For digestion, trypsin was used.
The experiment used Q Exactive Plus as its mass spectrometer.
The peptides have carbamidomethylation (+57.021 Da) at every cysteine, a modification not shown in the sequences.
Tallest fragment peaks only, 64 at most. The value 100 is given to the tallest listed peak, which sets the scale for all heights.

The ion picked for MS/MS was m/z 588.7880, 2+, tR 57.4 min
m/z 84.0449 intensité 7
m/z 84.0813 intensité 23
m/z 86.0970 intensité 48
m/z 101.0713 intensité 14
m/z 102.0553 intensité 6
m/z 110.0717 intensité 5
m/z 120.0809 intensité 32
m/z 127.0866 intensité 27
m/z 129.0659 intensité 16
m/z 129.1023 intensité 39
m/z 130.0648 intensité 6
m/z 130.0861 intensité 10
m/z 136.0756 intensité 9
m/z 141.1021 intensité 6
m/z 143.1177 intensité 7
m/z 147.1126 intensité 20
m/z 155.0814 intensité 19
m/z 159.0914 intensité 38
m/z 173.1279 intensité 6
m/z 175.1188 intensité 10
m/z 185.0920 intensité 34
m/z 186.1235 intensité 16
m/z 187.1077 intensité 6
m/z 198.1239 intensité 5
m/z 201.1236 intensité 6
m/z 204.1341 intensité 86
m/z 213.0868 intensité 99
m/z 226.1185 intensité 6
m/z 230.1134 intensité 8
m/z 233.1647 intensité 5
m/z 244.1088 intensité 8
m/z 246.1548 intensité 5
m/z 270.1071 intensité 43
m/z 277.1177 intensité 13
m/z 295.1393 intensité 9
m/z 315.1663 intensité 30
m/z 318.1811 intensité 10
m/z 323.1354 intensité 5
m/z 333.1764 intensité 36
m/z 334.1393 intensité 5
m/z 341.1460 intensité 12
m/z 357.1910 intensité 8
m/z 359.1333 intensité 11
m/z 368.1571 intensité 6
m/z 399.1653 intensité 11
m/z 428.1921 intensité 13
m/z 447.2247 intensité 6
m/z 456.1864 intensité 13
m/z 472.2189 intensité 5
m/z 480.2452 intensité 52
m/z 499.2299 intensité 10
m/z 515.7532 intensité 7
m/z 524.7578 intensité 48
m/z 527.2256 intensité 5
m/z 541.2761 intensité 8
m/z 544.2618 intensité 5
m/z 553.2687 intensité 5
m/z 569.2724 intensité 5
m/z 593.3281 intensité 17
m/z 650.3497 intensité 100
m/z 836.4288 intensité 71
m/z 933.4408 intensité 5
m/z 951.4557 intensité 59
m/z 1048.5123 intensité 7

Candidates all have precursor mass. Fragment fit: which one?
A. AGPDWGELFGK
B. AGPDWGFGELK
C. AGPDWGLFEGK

Select C (AGPDWGLFEGK). Matching b and y ions: 13 for A, 12 for B and 15 for C.

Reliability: confident
Peaks accounted for: y(1) 147.1126 | y(2) 204.1341 | y(3) 333.1764 | y(4) 480.2452 | y(5) 593.3281 | y(6) 650.3497 | y(7) 836.4288 | y(8) 951.4557 | y(9) 1048.5123 | y(9)^2 524.7578 | y(10)^2 553.2687 | b(2) 129.0659 | b(3) 226.1185 | b(4) 341.1460 | b(5) 527.2256 | y(1)-18 129.1023 | y(1)-17 130.0861 | y(2)-18 186.1235 | y(2)-17 187.1077 | y(3)-18 315.1663 | y(8)-18 933.4408 | y(9)-18^2 515.7532 | y(10)-18^2 544.2618 | b(4)-18 323.1354 | a(2) 101.0713 | a(3) 198.1239 | a(5) 499.2299 | internal GP-28 127.0866 | internal GP 155.0814 | internal PD-28 185.0920 | internal PD 213.0868 | internal WG 244.1088 | internal GPD 270.1071 | internal FE 277.1177 | internal GLF 318.1811 | internal FEG 334.1393 | internal WGL 357.1910 | internal DWG 359.1333 | internal PDW 399.1653 | internal GLFE 447.2247 | internal GPDW 456.1864 | internal DWGL 472.2189 | internal PDWGL 569.2724 | E-18 immonium 84.0449 | K-17 immonium 84.0813 | L/I immonium 86.0970 | E immonium 102.0553 | F immonium 120.0809 | W immonium 159.0914